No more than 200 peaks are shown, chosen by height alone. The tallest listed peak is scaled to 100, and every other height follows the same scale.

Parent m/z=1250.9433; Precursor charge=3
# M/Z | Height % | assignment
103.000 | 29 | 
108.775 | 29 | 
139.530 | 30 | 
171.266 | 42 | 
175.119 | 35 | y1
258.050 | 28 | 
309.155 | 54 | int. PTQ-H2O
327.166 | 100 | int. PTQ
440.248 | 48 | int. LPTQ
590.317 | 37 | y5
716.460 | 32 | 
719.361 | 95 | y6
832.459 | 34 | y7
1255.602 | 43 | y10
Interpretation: LNDYFETNGVTITFLPTQLAEQFM[+15.9949]ELENTSLR
Conf.: tentative

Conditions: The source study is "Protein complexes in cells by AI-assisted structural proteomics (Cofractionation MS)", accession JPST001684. This sample is of Bacillus subtilis subsp. subtilis str. 168 origin. The sample: strain: 168. Protease used: trypsin. The instrument was Q Exactive.